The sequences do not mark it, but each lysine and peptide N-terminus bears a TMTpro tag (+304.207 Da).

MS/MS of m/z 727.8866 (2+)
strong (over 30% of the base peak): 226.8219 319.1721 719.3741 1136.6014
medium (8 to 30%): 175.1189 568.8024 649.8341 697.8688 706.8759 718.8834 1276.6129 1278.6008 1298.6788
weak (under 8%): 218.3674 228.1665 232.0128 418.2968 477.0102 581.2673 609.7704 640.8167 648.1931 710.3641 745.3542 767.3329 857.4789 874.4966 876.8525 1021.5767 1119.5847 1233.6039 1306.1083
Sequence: LNRGEFDSGR
Probability correct: 0.99
Competing matches: none found
PTMs: only the fixed ones; Precursor mass error: -0.8 ppm; Observed mass: 1453.759 Da; Residues whose order the peaks leave open: N2-R3, G4-E5, S8-G9
Interpreted peaks:
175.12: y1
319.17: y3
418.30: b1
568.80: b7^2+
581.27: y5
718.88: prec-18^2+
719.37: prec-17^2+
767.33: y7
857.48: b5-17
874.50: b5
1021.58: b6
1119.58: b7-17
1136.60: b7

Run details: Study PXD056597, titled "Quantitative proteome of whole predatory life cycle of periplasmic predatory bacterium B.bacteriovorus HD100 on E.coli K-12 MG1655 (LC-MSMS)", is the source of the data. In terms of species, the sample is from Bdellovibrio bacteriovorus HD100. Experimental condition: strain: HD100 and K-12 MG1655; material: cell pellet; genotype: wild type; medium: Ca/HEPES buffer. The proteins were cleaved with trypsin. Instrument | Orbitrap Fusion Lumos.